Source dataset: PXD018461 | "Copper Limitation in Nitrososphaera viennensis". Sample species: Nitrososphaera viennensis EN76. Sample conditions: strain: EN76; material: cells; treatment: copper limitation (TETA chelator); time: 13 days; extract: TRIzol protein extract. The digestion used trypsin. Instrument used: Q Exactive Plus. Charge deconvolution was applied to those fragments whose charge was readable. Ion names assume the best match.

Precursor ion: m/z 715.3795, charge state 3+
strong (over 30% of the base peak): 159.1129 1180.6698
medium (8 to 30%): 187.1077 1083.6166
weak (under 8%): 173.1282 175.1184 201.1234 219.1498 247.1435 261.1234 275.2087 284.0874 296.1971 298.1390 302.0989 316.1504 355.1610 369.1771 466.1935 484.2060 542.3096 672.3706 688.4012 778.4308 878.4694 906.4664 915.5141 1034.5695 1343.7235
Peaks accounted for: 1180.6698 y11, 159.1129 a2, 187.1077 b2, 1083.6166 y10, 302.0989 int(EGD), 201.1234 int(LS), 275.2087 y2, 542.3096 y10(2+), 284.0874 int(EGD-H2O), 915.5141 y8, 672.3706 y12(2+), 316.1504 b3, 688.4012 y6, 261.1234 int(YP), 355.1610 b4-H2O, 298.1390 b3-H2O, 173.1282 int(LS-CO), 1343.7235 y12
Assignment: SVEGDLSLYPPANIVNAEKK (prob. 90%)
Modifications: none; Mass error: +0.3 ppm; Share of listed intensity explained: 90%; Protein: Uncharacterized protein (NVIE_025170, A0A060HTJ9); Species: Nitrososphaera viennensis; Neutral mass: 2143.117 Da